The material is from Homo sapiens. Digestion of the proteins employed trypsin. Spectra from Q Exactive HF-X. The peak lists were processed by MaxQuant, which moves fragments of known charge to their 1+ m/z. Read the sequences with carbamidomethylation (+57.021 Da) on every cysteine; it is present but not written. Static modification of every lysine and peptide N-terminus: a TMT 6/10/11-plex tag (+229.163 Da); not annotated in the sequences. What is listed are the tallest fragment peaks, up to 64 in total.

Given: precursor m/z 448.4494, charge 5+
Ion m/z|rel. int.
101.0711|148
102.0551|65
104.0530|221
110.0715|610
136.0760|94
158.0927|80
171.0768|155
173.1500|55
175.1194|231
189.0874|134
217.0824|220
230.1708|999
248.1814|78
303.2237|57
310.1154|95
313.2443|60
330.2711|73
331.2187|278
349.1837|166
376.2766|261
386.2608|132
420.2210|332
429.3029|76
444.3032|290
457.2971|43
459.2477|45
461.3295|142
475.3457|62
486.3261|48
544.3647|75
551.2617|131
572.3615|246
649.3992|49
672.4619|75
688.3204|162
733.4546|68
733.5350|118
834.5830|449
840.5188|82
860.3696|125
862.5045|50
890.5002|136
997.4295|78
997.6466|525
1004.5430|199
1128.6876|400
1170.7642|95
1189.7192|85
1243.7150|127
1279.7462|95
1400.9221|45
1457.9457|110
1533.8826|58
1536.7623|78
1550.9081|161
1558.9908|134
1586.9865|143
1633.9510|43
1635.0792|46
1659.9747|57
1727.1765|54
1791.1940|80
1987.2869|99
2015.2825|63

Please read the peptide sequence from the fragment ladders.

From precursor m/z 448.4494 and charge 5+, the neutral mass comes to 2237.211 Da.

From the C-terminus, the y series, with water plus one proton (19.018) as its origin:
y1 175.1194: +156.1016 = R
y3 349.1837: +174.0643 = tentatively S + S
y4 420.2210: +71.0373 = A
y5 551.2617: +131.0407 = M
y6 688.3204: +137.0587 = H
y8 860.3696: +172.0492 = maybe D + G; order not shown
y9 997.4295: +137.0599 = H
MH+ minus the last y ion: 1240.79 = a gap that this step does not resolve

We read the b series from the N-terminus, starting from a proton (1.007):
b1 331.2187: +330.2114 = T with the terminal +229.16
b2 444.3032: +113.0845 = L/I
b3 572.3615: +128.0583 = Q
b? 1170.7642: +598.4027 = a gap that this step does not resolve
b? 1550.9081: +380.1439 = a gap that this step does not resolve

Between the cleavages of b 1170.7642 and y 997.4295, by the precursor mass: 71.03 = A

Together the steps give TLQ[598.4027]AH[172.0492]HMA[174.0643]R, with each open stretch written as its mass. L is written for L/I.

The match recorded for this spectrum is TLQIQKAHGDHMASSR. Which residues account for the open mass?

The gap of 598.4027 is IQK[TMT6plex], calculated 598.401.
The gap of 172.0492 is GD, calculated 172.048.
The gap of 174.0643 is SS, calculated 174.064.
Its calculated mass is 2237.210 Da, and the precursor gives 2237.211.

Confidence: high
Labelled peaks:
| m/z | ion |
|---|---|
| 101.07 | imm(Q) |
| 104.05 | imm(M) |
| 110.07 | imm(H) |
| 158.09 | y1-17 |
| 175.12 | y1 |
| 230.17 | whole tag |
| 303.22 | a1 |
| 310.12 | internal-HGD |
| 331.22 | b1 |
| 349.18 | y3 |
| 420.22 | y4 |
| 444.30 | b2 |
| 544.36 | a3 |
| 551.26 | y5 |
| 572.36 | b3 |
| 688.32 | y6 |
| 860.37 | y8 |
| 997.43 | y9 |
| 1170.76 | b6 |
| 1533.88 | b10-17 |
| 1536.76 | y12-17 |
| 1550.91 | b10 |